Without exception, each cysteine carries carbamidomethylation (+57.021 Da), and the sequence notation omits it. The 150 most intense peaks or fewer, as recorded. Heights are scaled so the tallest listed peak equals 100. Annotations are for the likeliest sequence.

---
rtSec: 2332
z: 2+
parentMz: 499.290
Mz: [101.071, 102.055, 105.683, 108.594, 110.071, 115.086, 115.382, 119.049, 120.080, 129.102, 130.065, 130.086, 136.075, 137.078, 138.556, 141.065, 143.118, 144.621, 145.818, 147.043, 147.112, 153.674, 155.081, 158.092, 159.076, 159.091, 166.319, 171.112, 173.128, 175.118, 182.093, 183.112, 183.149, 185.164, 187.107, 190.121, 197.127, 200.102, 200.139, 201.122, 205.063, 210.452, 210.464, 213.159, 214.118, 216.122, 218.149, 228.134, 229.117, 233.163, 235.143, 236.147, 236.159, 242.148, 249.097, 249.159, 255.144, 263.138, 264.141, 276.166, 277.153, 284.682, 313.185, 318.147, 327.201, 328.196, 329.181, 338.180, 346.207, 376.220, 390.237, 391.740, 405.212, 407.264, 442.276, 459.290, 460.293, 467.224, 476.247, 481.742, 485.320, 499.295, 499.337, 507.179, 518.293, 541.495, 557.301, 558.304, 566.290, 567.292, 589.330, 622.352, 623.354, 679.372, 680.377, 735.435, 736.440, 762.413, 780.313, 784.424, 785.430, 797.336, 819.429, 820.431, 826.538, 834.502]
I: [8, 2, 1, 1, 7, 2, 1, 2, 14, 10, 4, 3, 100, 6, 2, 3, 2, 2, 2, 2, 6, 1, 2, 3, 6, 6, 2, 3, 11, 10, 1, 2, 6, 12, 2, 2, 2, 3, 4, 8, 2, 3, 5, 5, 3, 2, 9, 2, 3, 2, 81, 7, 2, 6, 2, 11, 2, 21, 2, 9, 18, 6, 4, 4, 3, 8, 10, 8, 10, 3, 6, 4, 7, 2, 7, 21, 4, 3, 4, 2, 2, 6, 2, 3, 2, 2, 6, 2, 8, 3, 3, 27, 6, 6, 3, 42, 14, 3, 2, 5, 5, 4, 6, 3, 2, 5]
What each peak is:
* 147.112 = y1 +K
* 218.149 = y2 +A
* 346.207 = y3 +Q
* 459.290 = y4 +L
* 622.352 = y5 +Y
* 735.435 = y6 +I
* 834.502 = y7 +V
* 263.138 = b2 +YV
* 376.220 = b3 +I
* 129.102 = y1-H2O
* 130.086 = y1-NH3
* 200.139 = y2-H2O
* 201.122 = y2-NH3
* 328.196 = y3-H2O
* 329.181 = y3-NH3
* 762.413 = b6-H2O
* 235.143 = a2
* 185.164 = internal VI-CO
* 200.102 = internal QA
* 213.159 = internal VI
* 242.148 = internal LQ
* 249.159 = internal IY-CO
* 277.153 = internal IY
* 313.185 = internal LQA
* 390.237 = internal IYL
* 405.212 = internal YLQ
* 476.247 = internal YLQA
* 518.293 = internal IYLQ
* 101.071 = Q immonium
* 136.075 = Y immonium
* 137.078 = Y immonium 13C
* 236.147 = a2 13C
* 264.141 = b2 13C
* 460.293 = y4 13C
* 623.354 = y5 13C
* 736.440 = y6 13C
Top candidate: YVIYLQAK [secure]
PTMs: none | Formula: C49H76N10O12 | Theoretical neutral mass: 996.5644 Da | Intensity explained: 66% | Bond coverage: 7 of 7 | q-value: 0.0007 | Protein: Fibronectin type III domain-containing protein-like (LOC116286544, A0A6P8GZP3) | Residues whose order the peaks leave open: none

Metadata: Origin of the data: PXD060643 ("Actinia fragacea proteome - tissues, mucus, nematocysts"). The sample was taken from Actinia fragacea. Proteome survey of the sea anemone Actinia fragacea, comparing the venomous nematocyst extract with four tissues (acrorhagi, tentacles, mesenteric filaments, column) and mucus secretion. Nematocysts were isolated from pooled tentacles of specimen batches, and tissues and mucus were dissected from three specimens, to catalogue toxins, antimicrobial peptides and other bioactive proteins. Sample details: extract: SDT buffer protein extract, trypsin digest. Digestion: trypsin. The mass spectrometer was Q Exactive HF.